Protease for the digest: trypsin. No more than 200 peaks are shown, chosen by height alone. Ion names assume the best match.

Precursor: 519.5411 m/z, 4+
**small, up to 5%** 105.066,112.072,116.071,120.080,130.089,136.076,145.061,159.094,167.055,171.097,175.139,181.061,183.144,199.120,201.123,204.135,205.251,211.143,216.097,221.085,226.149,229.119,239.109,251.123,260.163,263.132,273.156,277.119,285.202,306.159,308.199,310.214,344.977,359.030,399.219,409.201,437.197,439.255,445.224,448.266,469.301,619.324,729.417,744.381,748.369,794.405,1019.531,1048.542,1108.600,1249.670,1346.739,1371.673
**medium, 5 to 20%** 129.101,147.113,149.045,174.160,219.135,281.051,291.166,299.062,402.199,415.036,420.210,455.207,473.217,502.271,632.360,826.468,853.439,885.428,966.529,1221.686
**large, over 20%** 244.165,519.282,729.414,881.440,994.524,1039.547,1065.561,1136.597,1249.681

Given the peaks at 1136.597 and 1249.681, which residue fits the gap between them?
Peak-to-peak difference 113.084; matches leucine or isoleucine (L/I), residue mass 113.084.

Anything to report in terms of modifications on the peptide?
No modifications to list.

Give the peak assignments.
147.113 y1, 204.135 y2, 291.166 y3, 420.210 y4, 632.360 y6, 729.414 y7, 826.468 y8, 216.097 b2, 744.381 b6, 881.440 b7, 994.524 b8, 1065.561 b9, 1136.597 b10, 1249.681 b11, 1346.739 b12, 129.101 y1-H2O, 273.156 y3-H2O, 402.199 y4-H2O, 1048.542 b9-NH3, 853.439 a7, 966.529 a8, 1108.600 a10, 1221.686 a11, 145.061 internal SG, 201.123 internal VE-CO, 211.143 internal LP, 229.119 internal VE, 308.199 internal LPP, 310.214 internal PLV, 439.255 internal PLVE, 519.282 internal RPQH, 120.080 imm F

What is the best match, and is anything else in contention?
SQFRPQHLAALPPLVESGK
Est. probability: 0.99
Next best: n/a

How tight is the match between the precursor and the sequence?
The theoretical m/z is 519.5404, which gives an error of +1.4 ppm.